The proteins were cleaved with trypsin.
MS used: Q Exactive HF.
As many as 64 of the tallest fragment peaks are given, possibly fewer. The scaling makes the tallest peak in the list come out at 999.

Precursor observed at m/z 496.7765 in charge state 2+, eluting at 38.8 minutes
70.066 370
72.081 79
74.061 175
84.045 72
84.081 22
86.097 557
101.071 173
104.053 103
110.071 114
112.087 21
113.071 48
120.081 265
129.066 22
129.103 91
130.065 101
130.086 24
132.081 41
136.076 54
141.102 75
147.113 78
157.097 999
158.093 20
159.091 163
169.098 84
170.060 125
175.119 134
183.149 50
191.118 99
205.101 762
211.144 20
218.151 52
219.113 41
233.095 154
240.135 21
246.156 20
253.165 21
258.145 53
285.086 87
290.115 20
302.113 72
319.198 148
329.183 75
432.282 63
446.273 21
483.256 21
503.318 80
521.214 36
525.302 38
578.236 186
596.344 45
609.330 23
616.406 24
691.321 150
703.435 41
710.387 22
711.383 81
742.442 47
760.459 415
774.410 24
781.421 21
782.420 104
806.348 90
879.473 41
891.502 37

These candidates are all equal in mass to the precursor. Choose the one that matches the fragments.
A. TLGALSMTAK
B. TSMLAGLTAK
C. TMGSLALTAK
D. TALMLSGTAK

C

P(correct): 99%
Annotated peaks: a1 (74.061); imm(K-17) (84.081); imm(L/I) (86.097); imm(M) (104.053); y1-18 (129.103); y1-17 (130.086); y1 (147.113); a2 (205.101); y2 (218.151); b2 (233.095); int GSL-18 (240.135); int GSL (258.145); b3 (290.115); y3 (319.198); int GSLA (329.183); y4 (432.282); y5 (503.318); y6 (616.406); y7 (703.435); y8-18 (742.442); y8 (760.459); y9 (891.502)
Likely also present: WDIGGC(cam)ER (2+, m/z 496.72): y1 (175.119); b2 (302.113); y4 (521.214); y5 (578.236); y6 (691.321); y7 (806.348)